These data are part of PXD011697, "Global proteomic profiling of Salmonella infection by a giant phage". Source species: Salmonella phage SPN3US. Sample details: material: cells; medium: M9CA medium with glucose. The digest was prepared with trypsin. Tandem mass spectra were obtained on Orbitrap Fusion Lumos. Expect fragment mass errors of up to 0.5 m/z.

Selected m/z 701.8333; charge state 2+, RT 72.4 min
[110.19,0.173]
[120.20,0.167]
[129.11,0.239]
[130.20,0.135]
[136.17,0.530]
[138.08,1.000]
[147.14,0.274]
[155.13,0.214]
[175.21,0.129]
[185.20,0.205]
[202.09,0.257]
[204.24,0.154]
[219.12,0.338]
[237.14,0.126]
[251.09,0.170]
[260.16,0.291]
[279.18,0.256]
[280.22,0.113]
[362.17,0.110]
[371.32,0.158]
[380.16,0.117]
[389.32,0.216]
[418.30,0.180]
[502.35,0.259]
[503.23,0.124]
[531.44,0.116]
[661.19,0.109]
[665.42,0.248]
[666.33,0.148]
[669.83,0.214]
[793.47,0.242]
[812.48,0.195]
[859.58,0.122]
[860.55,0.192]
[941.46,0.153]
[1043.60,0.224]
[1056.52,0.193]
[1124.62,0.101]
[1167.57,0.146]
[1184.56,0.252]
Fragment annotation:
y1 +K	147.14
y2 +L	260.16
y3 +E	389.32
y4 +L	502.35
y5 +Y	665.42
y6 +F	812.48
y7 +E	941.46
y8 +D	1056.52
y9 +Q	1184.56
b2 +AM[+15.9949]	219.12
y1-H2O	129.11
y3-H2O	371.32
y9-NH3	1167.57
b2-NH3	202.09
Imm-F	120.20
Imm-Y	136.17
Top candidate: AM[+15.9949]QDEFYLELK
Reliability: 99%
PTMs: oxidation on M2
Monoisotopic mass: 1401.6486 Da
Precursor error: +2.4 ppm
Share of listed intensity explained: 46%
Bond coverage: 9 of 10
Measured neutral mass: 1401.652 Da
Residues whose order the peaks leave open: A1-M2